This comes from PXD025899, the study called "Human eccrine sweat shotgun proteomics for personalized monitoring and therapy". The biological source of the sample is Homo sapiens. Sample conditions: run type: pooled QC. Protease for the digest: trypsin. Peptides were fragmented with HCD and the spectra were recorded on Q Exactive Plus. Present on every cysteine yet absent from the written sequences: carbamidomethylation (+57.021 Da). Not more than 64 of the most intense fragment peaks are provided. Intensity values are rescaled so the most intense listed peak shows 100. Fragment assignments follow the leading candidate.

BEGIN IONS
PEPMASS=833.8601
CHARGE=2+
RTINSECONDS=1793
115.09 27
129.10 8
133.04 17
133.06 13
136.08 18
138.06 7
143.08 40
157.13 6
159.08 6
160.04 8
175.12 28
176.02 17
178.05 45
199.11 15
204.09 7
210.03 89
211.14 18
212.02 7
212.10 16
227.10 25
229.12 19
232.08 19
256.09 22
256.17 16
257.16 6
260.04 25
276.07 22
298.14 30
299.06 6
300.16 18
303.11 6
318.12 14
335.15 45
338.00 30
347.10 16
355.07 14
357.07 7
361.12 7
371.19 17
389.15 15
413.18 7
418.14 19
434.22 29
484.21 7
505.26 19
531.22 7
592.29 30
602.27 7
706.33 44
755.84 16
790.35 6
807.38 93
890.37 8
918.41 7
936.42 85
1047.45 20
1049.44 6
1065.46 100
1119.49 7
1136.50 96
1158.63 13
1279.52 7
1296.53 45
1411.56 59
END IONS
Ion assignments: a2 = 115.09, imm C(cam) = 133.04, b2 = 143.08, internal SA = 159.08, y1 = 175.12, internal LD = 229.12, internal CA = 232.08, b3 = 256.17, internal DC = 276.07, internal ALD = 300.16, y2-NH3 = 318.12, y2 = 335.15, internal DCA = 347.10, internal CAE = 361.12, b4 = 371.19, internal LDC = 389.15, y3 = 434.22, y4 = 505.26, b5 = 531.22, y5 = 592.29, y6 = 706.33, y7-NH3 = 790.35, y7 = 807.38, y8-H2O = 918.41, y8 = 936.42, y9-H2O = 1047.45, y9 = 1065.46, y10 = 1136.50, y11 = 1296.53, y12 = 1411.56
Potential peptides: {"AALDCAEETNSAVCR": "99%"}
Precursor mass error: -1.8 ppm | Matched intensity: 64% | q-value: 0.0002 | Protein match: Sulfhydryl oxidase 1 (QSOX1, O00391) | Protein's organism: Homo sapiens | Order not fixed by the main ion series: none